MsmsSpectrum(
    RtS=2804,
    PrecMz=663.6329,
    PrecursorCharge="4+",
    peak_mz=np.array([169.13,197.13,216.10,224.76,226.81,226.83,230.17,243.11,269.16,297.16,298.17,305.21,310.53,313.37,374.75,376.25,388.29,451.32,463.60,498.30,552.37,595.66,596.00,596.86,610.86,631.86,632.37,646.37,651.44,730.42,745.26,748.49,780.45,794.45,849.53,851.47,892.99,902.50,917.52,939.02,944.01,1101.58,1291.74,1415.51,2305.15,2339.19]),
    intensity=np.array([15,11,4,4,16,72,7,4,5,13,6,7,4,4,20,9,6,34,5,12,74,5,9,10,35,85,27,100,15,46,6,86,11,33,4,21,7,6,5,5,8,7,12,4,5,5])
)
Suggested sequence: (tmtpro)-APRPAPTPQAPAQNTTPVTK(tmtpro)
Probability correct: 0.99
Mods: a TMTpro tag on the N-terminus and a TMTpro tag on K20
Elemental formula: C105[13C]14H197N29[15N]4O34
Theoretical neutral mass: 2650.5052 Da
Mass error: -1.0 ppm
Matched intensity: 65%
Cleavages seen: 12 of 19
Measured neutral mass: 2650.502 Da
What each peak is: 451.32 -> y1 +K(tmtpro); 552.37 -> y2 +T; 651.44 -> y3 +V; 748.49 -> y4 +P; 374.75 -> y4 2+; 849.53 -> y5 +T; 376.25 -> b1 +(tmtpro)-A; 498.30 -> b7 2+; 610.86 -> b9 2+ +PQ; 1291.74 -> b10 +A; 646.37 -> b10 2+; 730.42 -> b12 2+ +PA; 794.45 -> b13 2+ +Q; 851.47 -> b14 2+ +N; 892.99 -> b15-H2O 2+; 944.01 -> b16-NH3 2+; 169.13 -> PV-CO internal; 197.13 -> PV internal; 216.10 -> NT internal; 243.11 -> QN internal; 297.16 -> PQA internal; 298.17 -> TPV internal; 305.21 -> tag ion

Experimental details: Proteolytic enzyme: trypsin. Data acquired on Orbitrap Fusion Lumos.